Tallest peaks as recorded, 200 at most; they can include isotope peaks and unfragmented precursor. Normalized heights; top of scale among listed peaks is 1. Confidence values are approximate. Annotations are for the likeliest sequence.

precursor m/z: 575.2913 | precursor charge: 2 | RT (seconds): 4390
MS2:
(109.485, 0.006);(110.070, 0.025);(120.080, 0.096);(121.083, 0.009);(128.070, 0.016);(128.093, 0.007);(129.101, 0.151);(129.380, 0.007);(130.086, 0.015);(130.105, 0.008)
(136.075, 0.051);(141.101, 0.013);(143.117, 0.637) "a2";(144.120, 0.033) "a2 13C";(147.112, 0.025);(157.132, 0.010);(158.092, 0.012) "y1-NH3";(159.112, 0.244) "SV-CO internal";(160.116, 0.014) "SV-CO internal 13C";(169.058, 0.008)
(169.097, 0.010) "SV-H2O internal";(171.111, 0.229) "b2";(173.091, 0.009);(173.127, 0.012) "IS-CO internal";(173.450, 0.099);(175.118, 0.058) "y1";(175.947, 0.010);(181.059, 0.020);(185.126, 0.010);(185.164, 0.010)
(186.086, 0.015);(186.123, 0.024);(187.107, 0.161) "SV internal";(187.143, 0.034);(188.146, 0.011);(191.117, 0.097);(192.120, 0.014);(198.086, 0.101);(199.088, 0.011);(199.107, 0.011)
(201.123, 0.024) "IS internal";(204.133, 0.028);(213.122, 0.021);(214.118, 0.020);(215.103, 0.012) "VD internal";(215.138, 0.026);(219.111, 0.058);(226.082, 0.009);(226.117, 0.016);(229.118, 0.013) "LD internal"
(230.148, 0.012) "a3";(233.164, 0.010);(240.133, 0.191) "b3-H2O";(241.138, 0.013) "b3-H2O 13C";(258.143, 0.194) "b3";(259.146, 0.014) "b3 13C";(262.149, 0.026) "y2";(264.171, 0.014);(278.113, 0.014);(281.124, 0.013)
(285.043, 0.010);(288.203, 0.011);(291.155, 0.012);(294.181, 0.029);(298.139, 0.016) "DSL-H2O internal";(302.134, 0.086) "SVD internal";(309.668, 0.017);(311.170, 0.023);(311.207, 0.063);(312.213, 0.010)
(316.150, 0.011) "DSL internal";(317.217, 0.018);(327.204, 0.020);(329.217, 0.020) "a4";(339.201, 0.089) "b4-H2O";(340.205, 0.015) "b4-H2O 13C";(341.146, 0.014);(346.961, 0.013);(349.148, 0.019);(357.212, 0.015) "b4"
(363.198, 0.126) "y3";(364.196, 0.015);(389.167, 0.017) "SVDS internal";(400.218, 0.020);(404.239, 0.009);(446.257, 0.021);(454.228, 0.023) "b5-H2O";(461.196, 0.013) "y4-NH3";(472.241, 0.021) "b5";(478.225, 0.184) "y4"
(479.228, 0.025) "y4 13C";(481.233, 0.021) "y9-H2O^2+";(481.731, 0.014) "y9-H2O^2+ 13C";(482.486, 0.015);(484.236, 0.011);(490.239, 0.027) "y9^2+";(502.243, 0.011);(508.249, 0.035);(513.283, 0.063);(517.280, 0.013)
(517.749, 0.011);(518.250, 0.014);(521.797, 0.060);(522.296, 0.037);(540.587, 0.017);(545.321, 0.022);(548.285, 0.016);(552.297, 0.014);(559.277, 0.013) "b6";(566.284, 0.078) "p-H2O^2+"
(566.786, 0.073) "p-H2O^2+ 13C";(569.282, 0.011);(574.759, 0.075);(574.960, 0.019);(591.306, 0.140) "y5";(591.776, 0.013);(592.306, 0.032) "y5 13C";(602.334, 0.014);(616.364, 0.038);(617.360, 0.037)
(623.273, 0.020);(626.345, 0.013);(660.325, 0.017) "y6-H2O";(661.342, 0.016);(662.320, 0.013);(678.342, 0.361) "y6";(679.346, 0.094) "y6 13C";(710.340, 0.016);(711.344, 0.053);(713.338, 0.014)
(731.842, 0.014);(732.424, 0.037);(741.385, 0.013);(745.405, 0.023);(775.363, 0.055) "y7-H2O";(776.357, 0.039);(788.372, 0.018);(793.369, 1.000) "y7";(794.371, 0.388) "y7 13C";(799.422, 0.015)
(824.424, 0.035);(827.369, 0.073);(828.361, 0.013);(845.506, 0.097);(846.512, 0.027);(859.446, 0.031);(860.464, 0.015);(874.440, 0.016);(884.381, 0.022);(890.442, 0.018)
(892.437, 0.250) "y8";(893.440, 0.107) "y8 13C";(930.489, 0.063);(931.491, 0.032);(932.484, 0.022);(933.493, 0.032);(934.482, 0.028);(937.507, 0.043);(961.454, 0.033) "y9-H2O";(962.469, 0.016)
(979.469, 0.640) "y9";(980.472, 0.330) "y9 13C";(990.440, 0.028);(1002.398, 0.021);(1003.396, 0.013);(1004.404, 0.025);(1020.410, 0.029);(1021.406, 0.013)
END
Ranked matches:
1) GISVDSLDTSR | high
Mods: none
Formula: C46H80N14O20
Precursor mass error: +0.6 ppm
Share of listed intensity explained: 67%
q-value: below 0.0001
Protein: V-type ATP synthase alpha chain (atpA, A0AA41FE14)
Protein positions: 106-116
Organism: Enterocloster citroniae
Neutral mass: 1148.568 Da
Order taken from the database: G1-I2

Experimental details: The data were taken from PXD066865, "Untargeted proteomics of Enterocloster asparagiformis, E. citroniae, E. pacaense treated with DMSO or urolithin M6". Digestion protease: trypsin. Instrument of acquisition: Orbitrap Fusion.